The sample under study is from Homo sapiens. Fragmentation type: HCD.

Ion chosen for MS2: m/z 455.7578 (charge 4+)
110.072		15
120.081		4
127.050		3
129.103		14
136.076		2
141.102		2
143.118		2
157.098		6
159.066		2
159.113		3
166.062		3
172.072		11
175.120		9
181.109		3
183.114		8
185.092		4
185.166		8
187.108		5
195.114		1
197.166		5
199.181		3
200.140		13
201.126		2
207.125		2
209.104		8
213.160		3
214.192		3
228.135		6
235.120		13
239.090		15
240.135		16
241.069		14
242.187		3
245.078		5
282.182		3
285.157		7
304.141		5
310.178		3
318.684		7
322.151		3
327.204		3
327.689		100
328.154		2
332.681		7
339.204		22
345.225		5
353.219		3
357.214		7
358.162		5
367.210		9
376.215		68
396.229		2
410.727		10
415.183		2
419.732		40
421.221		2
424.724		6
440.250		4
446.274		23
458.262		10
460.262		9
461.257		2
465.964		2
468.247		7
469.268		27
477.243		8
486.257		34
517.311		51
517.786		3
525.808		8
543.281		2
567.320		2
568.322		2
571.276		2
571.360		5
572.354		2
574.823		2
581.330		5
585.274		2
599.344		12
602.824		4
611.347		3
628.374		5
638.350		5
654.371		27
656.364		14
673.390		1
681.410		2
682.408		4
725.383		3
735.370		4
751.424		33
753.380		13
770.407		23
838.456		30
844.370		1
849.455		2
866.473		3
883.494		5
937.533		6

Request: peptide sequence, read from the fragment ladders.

The precursor at m/z 455.7578 with charge 4+ has a neutral mass of 1819.002 Da.

y series | from C-terminus | start H2O + H+ (19.018):
y1 175.120: +156.102 = R
y3 345.225: +170.105 = a gap, perhaps A + V, or G + L/I
y4 446.274: +101.049 = T
y5 517.311: +71.037 = A
y6 654.371: +137.060 = H
y7 751.424: +97.053 = P
y8 838.456: +87.032 = S
y9 937.533: +99.077 = V
Difference between MH+ and the last y ion: 882.48 = a stretch that the mass alone does not identify

Stepping through the b ions from the N-terminus, beginning from a proton (1.007):
b2 242.187: +241.180 = a gap, perhaps K + L/I
b3 357.214: +115.027 = D
b4 486.257: +129.043 = E
b5 599.344: +113.087 = L/I
b6 656.364: +57.020 = G
b7 770.407: +114.043 = N
b8 883.494: +113.087 = L/I

Sequence with mass gaps: <241.180>DELGNLVSPHAT<170.105>R. Read L as L or I.

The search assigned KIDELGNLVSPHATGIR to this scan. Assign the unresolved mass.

241.180: KI, 241.179 by calculation
170.105: GI, 170.106 by calculation
The peptide's calculated mass is 1818.995 Da.

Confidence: 99%
Assignments: y1 175.120 | y3 345.225 | y4 446.274 | y5 517.311 | y6 654.371 | y6++ 327.689 | y7 751.424 | y7++ 376.215 | y8 838.456 | y8++ 419.732 | y9 937.533 | y9++ 469.268 | y10++ 525.808 | y12++ 611.347 | b2 242.187 | b3 357.214 | b4 486.257 | b5 599.344 | b6 656.364 | b7 770.407 | b8 883.494 | y6-H2O++ 318.684 | y7-H2O++ 367.210 | y8-H2O++ 410.727 | y9-H2O++ 460.262 | y12-NH3++ 602.824 | b3-H2O 339.204 | b4-H2O 468.247 | b4-NH3++ 235.120 | b5-H2O 581.330 | b6-H2O 638.350 | b7-NH3 753.380 | b8-NH3 866.473 | b11-H2O++ 574.823 | a2 214.192 | a4 458.262 | internal SP-CO 157.098 | internal VS-CO 159.113 | internal GN 172.072 | internal HA-CO 181.109 | internal SP 185.092 | internal LV-CO 185.166 | internal VS 187.108 | internal NL-CO 200.140 | internal HA 209.104 | internal LV 213.160 | internal NL 228.135 | internal DE 245.078 | internal LGN 285.157 | internal SPH-H2O 304.141 | internal SPH 322.151 | internal NLV 327.204 | internal IDE 358.162 | internal DELG 415.183 | internal VSPH 421.221 | imm. H 110.072